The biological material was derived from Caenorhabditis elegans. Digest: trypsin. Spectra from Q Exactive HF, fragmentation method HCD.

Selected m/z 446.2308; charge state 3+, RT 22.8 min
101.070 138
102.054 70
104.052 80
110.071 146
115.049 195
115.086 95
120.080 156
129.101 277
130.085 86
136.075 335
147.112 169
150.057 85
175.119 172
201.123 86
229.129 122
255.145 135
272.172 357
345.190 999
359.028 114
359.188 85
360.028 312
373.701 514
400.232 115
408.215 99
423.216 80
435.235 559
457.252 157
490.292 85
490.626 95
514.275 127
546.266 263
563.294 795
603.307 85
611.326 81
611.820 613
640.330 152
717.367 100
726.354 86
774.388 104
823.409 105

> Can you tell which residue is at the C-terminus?
Arginine, i.e. R.

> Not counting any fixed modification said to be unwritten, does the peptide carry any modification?
Yes, specifically a diglycine remnant of ubiquitin on K1.

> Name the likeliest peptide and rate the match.
K(+114.04)RDPYQYPR
Match confidence: 0.99

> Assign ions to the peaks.
imm. Q = 101.070, imm. Y = 136.075, y1 = 175.119, y2-NH3 = 255.145, y2 = 272.172, y3 = 435.235, b3 = 514.275, y4-NH3 = 546.266, y4 = 563.294, b4 = 611.326, y5 = 726.354, b5 = 774.388, y6 = 823.409

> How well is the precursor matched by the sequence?
Compared with the calculated m/z (446.2301), the error amounts to +1.6 ppm.

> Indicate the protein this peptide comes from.
Cation efflux protein cytoplasmic domain-containing protein (CELE_F56C9.3, Q20864), residues 189 to 197.